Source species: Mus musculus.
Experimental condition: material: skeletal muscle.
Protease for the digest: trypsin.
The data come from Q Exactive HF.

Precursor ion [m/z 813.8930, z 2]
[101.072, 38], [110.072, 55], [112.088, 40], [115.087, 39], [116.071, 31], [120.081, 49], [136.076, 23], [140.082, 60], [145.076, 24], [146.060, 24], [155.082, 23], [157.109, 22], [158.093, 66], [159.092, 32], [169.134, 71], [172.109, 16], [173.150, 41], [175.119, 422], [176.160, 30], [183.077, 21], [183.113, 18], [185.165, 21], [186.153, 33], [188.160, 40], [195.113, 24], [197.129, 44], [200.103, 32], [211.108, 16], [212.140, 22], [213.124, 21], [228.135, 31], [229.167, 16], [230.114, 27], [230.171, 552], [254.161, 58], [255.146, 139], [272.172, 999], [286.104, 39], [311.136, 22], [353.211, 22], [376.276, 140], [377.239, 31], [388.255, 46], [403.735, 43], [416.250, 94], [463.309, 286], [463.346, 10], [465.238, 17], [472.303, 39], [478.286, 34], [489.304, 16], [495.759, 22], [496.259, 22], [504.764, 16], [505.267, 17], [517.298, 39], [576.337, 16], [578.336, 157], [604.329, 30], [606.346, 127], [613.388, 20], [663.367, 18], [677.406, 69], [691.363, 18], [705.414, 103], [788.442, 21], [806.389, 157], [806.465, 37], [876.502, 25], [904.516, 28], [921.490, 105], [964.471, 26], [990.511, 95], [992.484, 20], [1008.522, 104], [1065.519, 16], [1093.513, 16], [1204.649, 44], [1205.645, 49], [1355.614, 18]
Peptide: (+229.16)-WTSSDWTFDPR - 99%
Mods: a TMT 6/10/11-plex tag on the N-terminus; Calculated mass: 1625.7677 Da; Bond coverage: 8 of 10; Protein match: Kynurenine--oxoglutarate transaminase 3 (Kyat3, Q71RI9); Residues: 189-199
Annotated peaks: 112.088: Imm-R-NH3 | 120.081: Imm-F | 157.109: y(1)-H2O | 158.093: y(1)-NH3 | 159.092: Imm-W | 175.119: y(1) | 230.171: tag ion | 254.161: y(2)-H2O | 255.146: y(2)-NH3 | 272.172: y(2) | 388.255: a(1) | 416.250: b(1) | 489.304: a(2) | 517.298: b(2) | 576.337: a(3) | 604.329: b(3) | 663.367: a(4) | 691.363: b(4) | 806.389: b(5) | 1065.519: a(7) | 1093.513: b(7) | 1355.614: b(9)